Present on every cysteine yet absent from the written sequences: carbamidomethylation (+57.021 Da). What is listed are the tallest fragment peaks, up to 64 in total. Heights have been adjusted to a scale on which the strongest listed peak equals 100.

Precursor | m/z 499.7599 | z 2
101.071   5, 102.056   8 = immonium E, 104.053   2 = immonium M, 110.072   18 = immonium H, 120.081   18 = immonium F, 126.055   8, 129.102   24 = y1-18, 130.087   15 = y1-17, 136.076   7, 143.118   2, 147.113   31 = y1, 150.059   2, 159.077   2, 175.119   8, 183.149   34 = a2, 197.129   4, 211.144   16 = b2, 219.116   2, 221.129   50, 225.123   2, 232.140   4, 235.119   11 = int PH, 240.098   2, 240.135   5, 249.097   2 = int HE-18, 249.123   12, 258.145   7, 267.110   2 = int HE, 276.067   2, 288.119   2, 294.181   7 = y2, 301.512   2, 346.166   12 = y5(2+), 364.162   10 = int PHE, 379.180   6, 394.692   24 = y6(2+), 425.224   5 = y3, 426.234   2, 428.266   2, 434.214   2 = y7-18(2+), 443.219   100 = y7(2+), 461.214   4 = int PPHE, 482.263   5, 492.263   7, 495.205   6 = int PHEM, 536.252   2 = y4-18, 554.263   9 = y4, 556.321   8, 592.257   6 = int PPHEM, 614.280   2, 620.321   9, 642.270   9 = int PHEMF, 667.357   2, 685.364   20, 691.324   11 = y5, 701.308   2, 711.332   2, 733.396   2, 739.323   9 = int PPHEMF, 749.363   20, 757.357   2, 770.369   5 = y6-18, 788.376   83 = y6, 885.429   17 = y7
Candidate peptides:
1. IPPHEMFK [0.99]
Calculated mass: 997.5055 Da; Precursor mass error: -0.3 ppm; Matched intensity: 70%; Bond coverage: 7 of 7; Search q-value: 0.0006; Observed mass: 997.505 Da; Residues whose order the peaks leave open: none

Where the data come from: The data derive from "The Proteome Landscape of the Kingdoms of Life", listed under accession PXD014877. The sample: organism: Gallus gallus; fraction: high-pH fraction 7. Peptides were generated by digestion with trypsin. The fragmentation method was HCD, and the measurements were made on Q Exactive.